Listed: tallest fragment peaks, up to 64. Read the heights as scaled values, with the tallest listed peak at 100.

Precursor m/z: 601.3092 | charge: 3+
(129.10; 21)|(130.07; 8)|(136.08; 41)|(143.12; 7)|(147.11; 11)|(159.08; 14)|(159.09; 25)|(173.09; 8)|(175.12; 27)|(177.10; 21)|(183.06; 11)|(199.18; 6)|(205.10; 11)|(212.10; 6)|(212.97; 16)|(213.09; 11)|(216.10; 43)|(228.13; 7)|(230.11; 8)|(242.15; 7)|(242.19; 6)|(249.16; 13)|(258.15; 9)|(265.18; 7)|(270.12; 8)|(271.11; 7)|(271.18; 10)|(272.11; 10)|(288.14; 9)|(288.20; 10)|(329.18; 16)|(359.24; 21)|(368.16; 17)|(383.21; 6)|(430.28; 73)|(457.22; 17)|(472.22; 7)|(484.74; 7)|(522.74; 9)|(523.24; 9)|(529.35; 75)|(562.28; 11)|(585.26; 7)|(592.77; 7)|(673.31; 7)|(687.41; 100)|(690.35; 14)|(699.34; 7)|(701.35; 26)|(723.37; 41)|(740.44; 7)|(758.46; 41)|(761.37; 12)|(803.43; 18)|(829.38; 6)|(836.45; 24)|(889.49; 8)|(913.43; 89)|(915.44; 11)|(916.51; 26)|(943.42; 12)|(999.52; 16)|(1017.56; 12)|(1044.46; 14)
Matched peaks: y1 175.12 | y2 288.20 | y3 359.24 | y4 430.28 | y5 529.35 | y5++ 265.18 | y7 687.41 | y8 758.46 | y9 889.49 | b2 216.10 | b3 329.18 | b6 701.35 | b8 913.43 | b8++ 457.22 | b9 1044.46 | b9++ 522.74 | y2-NH3 271.18 | y8-H2O 740.44 | b11-H2O++ 592.77 | int(AS) 159.08 | int(ASA-H2O) 212.10 | int(DP) 213.09 | int(ASA) 230.11 | int(QI) 242.15 | int(IK) 242.19 | int(KE) 258.15 | b9++ isotope 523.24
Sequences that fit:
1. SQIKEDPDMASAVAAIR, 99%
Modifications: none | Formula: C75H128N22O27S | Monoisotopic mass: 1800.9040 Da | Explained intensity: 57% | Backbone bonds with an ion: 11 of 16 | Protein: Translation initiation factor eIF2B subunit alpha (EIF2B1, Q0IIF2) | Order taken from the database: S1-Q2, K4-D6, P7-D8, S11-A12
Further peaks fit a co-eluting peptide: GFYIYQEGVK, charge 2, m/z 602.30; its peaks: y1 147.11 | b2 205.10 | b3 368.16 | y6 723.37 | y7 836.45 | y8 999.52

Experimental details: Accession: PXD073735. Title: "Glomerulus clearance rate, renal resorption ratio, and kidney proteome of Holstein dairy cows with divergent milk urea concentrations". The specimen is from Bos taurus. Experimental condition: strain: German Holstein; material: kidney cortex and medulla; medium: total mixed ration, 15% crude protein. enzyme=trypsin. Instrument used: Q Exactive HF.